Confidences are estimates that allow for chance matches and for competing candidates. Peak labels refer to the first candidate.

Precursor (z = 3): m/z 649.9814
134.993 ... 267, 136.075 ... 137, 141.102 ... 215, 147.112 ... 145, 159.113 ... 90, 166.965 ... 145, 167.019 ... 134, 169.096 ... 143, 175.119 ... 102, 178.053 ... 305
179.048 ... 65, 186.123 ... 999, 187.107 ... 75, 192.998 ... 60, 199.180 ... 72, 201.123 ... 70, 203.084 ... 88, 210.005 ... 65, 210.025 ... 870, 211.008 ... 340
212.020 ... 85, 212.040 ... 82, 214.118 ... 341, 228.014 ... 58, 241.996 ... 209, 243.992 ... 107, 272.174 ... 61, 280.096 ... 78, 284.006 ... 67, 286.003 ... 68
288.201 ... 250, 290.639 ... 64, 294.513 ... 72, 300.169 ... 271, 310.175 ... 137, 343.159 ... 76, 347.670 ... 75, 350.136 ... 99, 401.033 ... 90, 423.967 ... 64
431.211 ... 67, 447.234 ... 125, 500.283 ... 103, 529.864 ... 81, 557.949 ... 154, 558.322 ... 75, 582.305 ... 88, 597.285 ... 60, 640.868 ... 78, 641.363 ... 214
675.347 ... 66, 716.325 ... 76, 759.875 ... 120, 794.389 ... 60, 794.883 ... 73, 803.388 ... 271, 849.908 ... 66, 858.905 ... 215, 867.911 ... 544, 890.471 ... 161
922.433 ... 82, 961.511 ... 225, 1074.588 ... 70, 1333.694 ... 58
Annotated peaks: y1 at 147.112; y2 at 310.175; y3 at 447.234; y5 at 675.347; y7 at 890.471; y8 at 961.511; y9 at 1074.588; y13++ at 759.875; y14++ at 803.388; y15++ at 867.911; b2 at 214.118; b3 at 343.159; y14-H2O++ at 794.389; y14-NH3++ at 794.883; y15-H2O++ at 858.905; a2 at 186.123; Imm-Y at 136.075
Sequence: NVESGEEELASKLDHYK
Probability correct: 99%
Other possibilities: none
Elemental formula: C83H130N22O32; Theoretical neutral mass: 1946.9222 Da; Precursor mass error: +0.1 ppm; Share of listed intensity explained: 38%; Backbone bonds with an ion: 10 of 16; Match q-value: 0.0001; Protein match: Serine/threonine-protein phosphatase PGAM5, mitochondrial (PGAM5, Q96HS1); Order taken from the database: N1-V2, G5-E8, S11-K12, L13-D14

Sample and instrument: Organisms in this study: Homo sapiens and Mus musculus. Enzyme: trypsin. MS used: Q Exactive.